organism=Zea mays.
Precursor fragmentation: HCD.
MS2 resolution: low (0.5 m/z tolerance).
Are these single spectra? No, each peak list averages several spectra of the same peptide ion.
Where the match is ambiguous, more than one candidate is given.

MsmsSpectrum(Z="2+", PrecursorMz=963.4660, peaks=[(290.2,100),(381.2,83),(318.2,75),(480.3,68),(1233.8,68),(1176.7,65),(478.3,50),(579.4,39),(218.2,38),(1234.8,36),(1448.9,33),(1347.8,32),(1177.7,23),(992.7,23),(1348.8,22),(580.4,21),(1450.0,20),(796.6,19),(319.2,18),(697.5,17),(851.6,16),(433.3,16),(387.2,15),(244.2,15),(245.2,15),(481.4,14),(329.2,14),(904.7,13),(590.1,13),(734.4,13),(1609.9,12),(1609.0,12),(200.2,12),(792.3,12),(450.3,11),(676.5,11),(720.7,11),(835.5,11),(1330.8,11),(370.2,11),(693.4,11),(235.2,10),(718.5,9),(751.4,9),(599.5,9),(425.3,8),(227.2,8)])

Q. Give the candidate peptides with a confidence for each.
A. MWC[Carbamidomethyl]TNGPSAQTLVVYAK
Probability: 99%

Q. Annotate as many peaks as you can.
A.
y2-H2O 200.2
y2 218.2
a2 290.2
b2 318.2
y3 381.2
a3 450.3
b3 478.3
y4 480.3
y4 13C 481.4
y5 579.4
b5 693.4
y8-NH3 904.7
y9 992.7
y11 1176.7
y11 13C 1177.7
y12 1233.8
y12 13C 1234.8
y13-NH3 1330.8
y13 1347.8
y13 13C 1348.8
y14 1448.9
y14 13C 1450.0
y15 1609.0
y15 13C 1609.9

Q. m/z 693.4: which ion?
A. Ion b5 is the peak at m/z 693.4: the first 5 residues (MWCTN), charge 1+.

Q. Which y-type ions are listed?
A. y2, y3, y4, y5, y9, y11, y12, y13, y14 and y15.